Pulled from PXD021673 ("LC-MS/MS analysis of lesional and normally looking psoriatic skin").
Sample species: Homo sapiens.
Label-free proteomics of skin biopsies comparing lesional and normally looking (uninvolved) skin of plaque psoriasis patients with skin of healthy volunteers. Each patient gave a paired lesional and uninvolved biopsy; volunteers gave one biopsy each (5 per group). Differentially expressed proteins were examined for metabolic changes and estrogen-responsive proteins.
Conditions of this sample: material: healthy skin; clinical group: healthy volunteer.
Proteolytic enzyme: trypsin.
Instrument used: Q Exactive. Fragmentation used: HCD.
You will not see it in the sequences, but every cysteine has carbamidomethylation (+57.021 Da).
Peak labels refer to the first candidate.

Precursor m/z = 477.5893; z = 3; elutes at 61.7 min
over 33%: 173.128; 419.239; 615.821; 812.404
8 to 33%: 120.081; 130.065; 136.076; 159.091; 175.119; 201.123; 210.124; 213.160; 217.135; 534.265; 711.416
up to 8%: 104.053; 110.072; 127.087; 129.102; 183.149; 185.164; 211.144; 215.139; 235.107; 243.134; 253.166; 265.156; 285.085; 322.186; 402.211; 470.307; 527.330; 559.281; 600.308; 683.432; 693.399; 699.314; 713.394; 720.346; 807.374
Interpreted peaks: 175.119 y1+ +R, 322.186 y2+ +F, 419.239 y3+ +P, 210.124 y3++, 534.265 y4+ +D, 720.346 y5+ +W, 807.374 y6+ +S, 559.281 y9++ +RGP, 615.821 y10++ +L, 201.123 b2+ +SL, 470.307 b4+ +LR, 527.330 b5+ +G, 711.416 b7+ +PS, 402.211 y3-NH3+, 693.399 b7-H2O+, 173.128 a2+, 120.081 F immonium, 159.091 W immonium
Suggested sequence: SLLRGPSWDPFR [0.99]
PTMs: none
Organism: Homo sapiens
Precursor neutral mass: 1429.746 Da
Specificity: one end was not made by the enzyme
Order not shown by the fragments: S1-L2